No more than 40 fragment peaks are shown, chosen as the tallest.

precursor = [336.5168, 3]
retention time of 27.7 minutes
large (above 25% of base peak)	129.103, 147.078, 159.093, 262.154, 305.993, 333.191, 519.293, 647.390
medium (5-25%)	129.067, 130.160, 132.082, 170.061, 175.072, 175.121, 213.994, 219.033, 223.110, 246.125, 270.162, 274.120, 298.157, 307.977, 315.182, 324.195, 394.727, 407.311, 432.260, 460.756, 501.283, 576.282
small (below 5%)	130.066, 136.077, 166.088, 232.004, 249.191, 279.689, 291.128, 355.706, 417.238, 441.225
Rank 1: SSWKSVASR
Certainty: 0.99
Alternative assignments: n/a
Elemental formula: C43H70N14O14 | Calculated mass: 1006.5196 Da | Precursor error: +8.9 ppm | Explained intensity: 64%
Peak assignments: 519.293: y5, 333.191: y3, 647.390: y6, 147.078: a2, 159.093: Imm-W, 262.154: y2, 175.121: y1, 246.125: int. SW-CO, 315.182: y3-H2O, 432.260: y4, 175.072: b2, 324.195: y6++, 501.283: y5-H2O, 274.120: int. SW, 460.756: y8++, 576.282: b5, 417.238: y7++

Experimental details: The sample under study is from Homo sapiens. Digest: trypsin. Fragmentation type: HCD.